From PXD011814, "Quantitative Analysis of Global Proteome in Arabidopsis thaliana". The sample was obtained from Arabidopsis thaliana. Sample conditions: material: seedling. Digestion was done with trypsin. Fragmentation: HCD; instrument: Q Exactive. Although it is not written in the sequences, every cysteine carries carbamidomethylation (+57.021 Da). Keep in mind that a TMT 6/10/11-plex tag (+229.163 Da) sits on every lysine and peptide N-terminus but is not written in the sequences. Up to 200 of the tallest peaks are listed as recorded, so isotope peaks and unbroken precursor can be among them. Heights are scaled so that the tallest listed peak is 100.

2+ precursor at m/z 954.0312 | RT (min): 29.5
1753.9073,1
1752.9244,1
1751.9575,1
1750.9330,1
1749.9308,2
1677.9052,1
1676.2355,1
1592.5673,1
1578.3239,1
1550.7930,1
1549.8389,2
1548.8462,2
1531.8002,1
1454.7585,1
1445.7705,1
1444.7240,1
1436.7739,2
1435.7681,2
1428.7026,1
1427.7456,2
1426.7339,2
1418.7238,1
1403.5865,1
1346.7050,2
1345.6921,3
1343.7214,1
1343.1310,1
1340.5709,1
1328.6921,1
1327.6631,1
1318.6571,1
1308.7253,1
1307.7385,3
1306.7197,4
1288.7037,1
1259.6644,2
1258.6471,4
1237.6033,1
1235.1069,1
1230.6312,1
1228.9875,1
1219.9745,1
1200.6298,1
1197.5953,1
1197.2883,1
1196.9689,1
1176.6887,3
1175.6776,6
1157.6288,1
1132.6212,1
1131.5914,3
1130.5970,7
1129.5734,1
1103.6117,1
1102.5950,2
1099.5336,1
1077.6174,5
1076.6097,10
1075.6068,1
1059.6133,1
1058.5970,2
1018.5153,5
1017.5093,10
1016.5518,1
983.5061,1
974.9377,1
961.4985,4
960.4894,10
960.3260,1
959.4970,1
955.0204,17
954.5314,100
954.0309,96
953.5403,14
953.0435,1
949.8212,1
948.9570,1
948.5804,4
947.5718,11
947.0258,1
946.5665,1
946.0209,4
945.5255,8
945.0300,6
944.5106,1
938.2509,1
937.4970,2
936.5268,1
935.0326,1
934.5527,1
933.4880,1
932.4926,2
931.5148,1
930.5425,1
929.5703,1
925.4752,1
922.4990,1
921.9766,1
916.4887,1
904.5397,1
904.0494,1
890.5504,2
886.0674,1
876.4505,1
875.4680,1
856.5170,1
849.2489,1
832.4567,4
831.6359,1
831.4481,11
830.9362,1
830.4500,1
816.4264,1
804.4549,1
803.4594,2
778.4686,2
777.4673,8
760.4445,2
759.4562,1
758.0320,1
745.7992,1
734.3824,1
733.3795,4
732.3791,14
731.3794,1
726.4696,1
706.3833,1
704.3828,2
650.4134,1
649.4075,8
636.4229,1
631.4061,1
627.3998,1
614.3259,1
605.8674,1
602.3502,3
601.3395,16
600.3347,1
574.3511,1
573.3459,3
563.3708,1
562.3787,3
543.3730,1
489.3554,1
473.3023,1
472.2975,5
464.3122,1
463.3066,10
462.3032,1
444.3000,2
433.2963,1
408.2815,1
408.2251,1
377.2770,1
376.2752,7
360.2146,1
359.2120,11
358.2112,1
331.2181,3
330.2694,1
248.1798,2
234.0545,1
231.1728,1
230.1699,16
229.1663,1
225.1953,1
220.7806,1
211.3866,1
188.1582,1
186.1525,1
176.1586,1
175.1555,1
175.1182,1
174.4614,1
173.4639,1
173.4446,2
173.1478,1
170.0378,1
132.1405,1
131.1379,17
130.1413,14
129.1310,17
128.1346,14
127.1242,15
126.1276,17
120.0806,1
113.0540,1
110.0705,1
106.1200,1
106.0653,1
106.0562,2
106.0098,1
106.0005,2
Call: ELEMVEGIQSVSK - very high, 99%
PTMs: only the fixed ones
Formula: C77[13C]8H145N17[15N]2O27S
Cleavages seen: 12 of 12
Measured neutral mass: 1906.048 Da
Stretches of unproven order: none
Fragment ions: 126.1276 (tag reporter) | 127.1242 (tag reporter) | 128.1346 (tag reporter) | 129.1310 (tag reporter) | 130.1413 (tag reporter) | 131.1379 (tag reporter) | 132.1405 (tag reporter 13C) | 230.1699 (tag ion) | 231.1728 (tag ion 13C) | 331.2181 (a1) | 359.2120 (b1) | 360.2146 (b1 13C) | 376.2752 (y1) | 377.2770 (y1 13C) | 444.3000 (a2) | 463.3066 (y2) | 464.3122 (y2 13C) | 472.2975 (b2) | 473.3023 (b2 13C) | 562.3787 (y3) | 573.3459 (a3) | 574.3511 (a3 13C) | 601.3395 (b3) | 649.4075 (y4) | 650.4134 (y4 13C) | 704.3828 (a4) | 732.3791 (b4) | 733.3795 (b4 13C) | 734.3824 (b4 13C2) | 759.4562 (y5-H2O) | 760.4445 (y5-NH3) | 777.4673 (y5) | 778.4686 (y5 13C) | 831.4481 (b5) | 832.4567 (b5 13C) | 890.5504 (y6) | 929.5703 (y7-H2O) | 930.5425 (y7-NH3) | 932.4926 (a6) | 933.4880 (a6 13C) | 945.0300 (p-H2O++) | 945.5255 (p-NH3++) | 946.0209 (p-NH3++ 13C) | 947.5718 (y7) | 948.5804 (y7 13C) | 954.0309 (p++) | 954.5314 (p++ 13C) | 960.4894 (b6) | 961.4985 (b6 13C) | 1017.5093 (b7) | 1018.5153 (b7 13C) | 1058.5970 (y8-H2O) | 1076.6097 (y8) | 1077.6174 (y8 13C) | 1102.5950 (a8) | 1130.5970 (b8) | 1131.5914 (b8 13C) | 1175.6776 (y9) | 1176.6887 (y9 13C) | 1258.6471 (b9) | 1288.7037 (y10-H2O) | 1306.7197 (y10) | 1327.6631 (b10-H2O) | 1345.6921 (b10) | 1346.7050 (b10 13C) | 1418.7238 (y11-NH3) | 1426.7339 (b11-H2O) | 1427.7456 (b11-H2O 13C) | 1435.7681 (y11) | 1436.7739 (y11 13C) | 1531.8002 (b12) | 1548.8462 (y12) | 1549.8389 (y12 13C)